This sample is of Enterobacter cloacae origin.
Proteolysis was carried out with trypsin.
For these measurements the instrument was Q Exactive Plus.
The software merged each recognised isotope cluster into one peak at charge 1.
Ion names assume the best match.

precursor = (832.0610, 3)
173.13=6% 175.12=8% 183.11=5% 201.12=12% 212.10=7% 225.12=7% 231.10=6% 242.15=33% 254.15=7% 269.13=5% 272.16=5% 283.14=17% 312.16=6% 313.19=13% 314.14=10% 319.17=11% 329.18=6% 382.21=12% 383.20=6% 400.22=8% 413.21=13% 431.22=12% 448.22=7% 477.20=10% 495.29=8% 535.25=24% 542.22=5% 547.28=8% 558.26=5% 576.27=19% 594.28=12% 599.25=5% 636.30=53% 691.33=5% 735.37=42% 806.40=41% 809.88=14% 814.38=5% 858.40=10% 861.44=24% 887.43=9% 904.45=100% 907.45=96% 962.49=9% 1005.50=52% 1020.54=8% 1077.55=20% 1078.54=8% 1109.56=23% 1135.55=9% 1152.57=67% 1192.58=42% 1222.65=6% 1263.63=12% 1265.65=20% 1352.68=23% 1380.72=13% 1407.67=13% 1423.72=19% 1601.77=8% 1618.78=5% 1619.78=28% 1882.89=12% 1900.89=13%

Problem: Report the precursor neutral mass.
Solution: 2493.161 Da [(m/z − 1.00728) × 3].

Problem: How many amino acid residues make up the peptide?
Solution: 25 residues.

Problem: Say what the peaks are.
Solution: 175.12 -> y1, 319.17 -> y3, 448.22 -> y4, 535.25 -> y5, 636.30 -> y6, 735.37 -> y7, 806.40 -> y8, 907.45 -> y9, 1020.54 -> y10, 1077.55 -> y11, 1192.58 -> y12, 1263.63 -> y13, 1407.67 -> y15, 1618.78 -> y17, 809.88 -> y17++, 1900.89 -> y20, 201.12 -> b2, 431.22 -> b4, 594.28 -> b5, 691.33 -> b6, 1882.89 -> y20-H2O, 183.11 -> b2-H2O, 312.16 -> b3-H2O, 413.21 -> b4-H2O, 576.27 -> b5-H2O, 858.40 -> b8-H2O, 173.13 -> a2, 212.10 -> NP internal, 231.10 -> TE internal, 254.15 -> GIT-H2O internal, 269.13 -> PNG internal, 272.16 -> GIT internal, 283.14 -> PAN internal, 542.22 -> PNGSAN(deam) internal

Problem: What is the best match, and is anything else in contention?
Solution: VTETYPANPNGSAN(deam)GITAVTSESGR (prob. 98%)

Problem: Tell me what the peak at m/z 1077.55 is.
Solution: The ion y11 gives the peak at m/z 1077.55; it corresponds to the last 11 residues (GITAVTSESGR), charge 1+.

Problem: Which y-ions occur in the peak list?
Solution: y1, y3, y4, y5, y6, y7, y8, y9, y10, y11, y12, y13, y15, y17 and y20.

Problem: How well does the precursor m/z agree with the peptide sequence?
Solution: theoretical_mz=832.0613; error=-0.3 ppm.

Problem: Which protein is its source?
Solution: Phosphoribosylformylglycinamidine synthase (purL, A0A330GIM3), residues 1229 to 1253.